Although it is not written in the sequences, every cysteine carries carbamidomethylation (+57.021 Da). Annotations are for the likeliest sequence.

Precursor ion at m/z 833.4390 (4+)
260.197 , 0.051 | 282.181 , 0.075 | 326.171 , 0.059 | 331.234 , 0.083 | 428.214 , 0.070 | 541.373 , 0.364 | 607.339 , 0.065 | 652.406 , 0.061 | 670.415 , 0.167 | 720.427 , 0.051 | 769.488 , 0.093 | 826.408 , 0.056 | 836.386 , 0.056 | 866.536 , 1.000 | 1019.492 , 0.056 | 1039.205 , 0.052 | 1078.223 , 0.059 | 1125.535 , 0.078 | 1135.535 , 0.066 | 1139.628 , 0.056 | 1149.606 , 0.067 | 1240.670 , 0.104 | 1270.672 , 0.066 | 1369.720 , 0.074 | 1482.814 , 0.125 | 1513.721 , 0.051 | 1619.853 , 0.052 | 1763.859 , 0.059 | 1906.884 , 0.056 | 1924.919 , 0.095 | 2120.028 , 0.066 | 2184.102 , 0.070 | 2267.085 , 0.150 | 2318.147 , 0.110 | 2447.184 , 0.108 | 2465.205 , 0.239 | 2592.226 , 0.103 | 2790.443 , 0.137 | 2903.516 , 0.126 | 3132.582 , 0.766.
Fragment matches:
260.197 y2 +LK
331.234 y3 +A
541.373 y5 +PI
670.415 y6 +E
769.488 y7 +V
866.536 y8 +P
1139.628 y11 +GSE
1240.670 y12 +T
1369.720 y13 +E
1482.814 y14 +L
1619.853 y15 +H
2184.102 y20
2790.443 y26
2903.516 y27 +L
3132.582 y29 +ND
428.214 b4
2465.205 b23
652.406 y6-H2O
2318.147 b22-H2O
2447.184 b23-H2O
282.181 int(PIA)
326.171 int(EPV)
Candidate peptides: {"VVNDLGGHLELADLQHHLETGSEPVEPIALK": 0.99}
Modifications: none; Calculated monoisotopic mass: 3329.7256 Da; Precursor mass error: +0.4 ppm; Explained intensity: 76%; Bonds covered: 15 of 30; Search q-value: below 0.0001; Neutral mass: 3329.727 Da

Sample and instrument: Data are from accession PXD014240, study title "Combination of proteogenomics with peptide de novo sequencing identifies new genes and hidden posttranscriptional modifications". The specimen is from Sordaria macrospora. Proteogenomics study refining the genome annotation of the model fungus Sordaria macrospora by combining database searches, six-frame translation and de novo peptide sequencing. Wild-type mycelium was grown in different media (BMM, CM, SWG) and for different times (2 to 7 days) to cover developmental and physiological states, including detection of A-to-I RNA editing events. Recorded for this sample: strain: R19027 (wild type); genotype: wild type; genome: PRJNA391581; material: mycelium; time: 7 days; medium: BMM liquid medium; method: trypsin digestion, pH 8. Digest: trypsin.